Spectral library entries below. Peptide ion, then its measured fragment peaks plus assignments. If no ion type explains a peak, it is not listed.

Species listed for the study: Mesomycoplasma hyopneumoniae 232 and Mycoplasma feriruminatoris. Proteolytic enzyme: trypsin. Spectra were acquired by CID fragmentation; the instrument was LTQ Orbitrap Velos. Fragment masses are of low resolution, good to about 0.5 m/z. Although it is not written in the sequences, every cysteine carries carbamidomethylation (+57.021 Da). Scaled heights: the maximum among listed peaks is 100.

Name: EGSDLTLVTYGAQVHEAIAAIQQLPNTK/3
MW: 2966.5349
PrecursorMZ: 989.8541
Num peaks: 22
459.28 34 y4
572.40 10 y5
698.39 10 b7-H2O
797.51 15 b8-H2O
828.47 26 y7
916.75 8 y17²⁺
941.55 21 y8
942.62 8 y8 iso1
945.30 47 y18²⁺
1012.70 16 y9
1013.71 8 y9 iso1
1026.81 31 y19²⁺
1070.64 15 b21²⁺
1077.39 95 y20²⁺
1083.64 23 y10
1084.78 12 y10 iso1
1126.90 100 y21²⁺
1183.44 39 y22²⁺
1198.89 34 b23²⁺
1233.98 51 y23²⁺
1255.46 66 b24²⁺
1290.55 8 y24²⁺
Match confidence: 0.99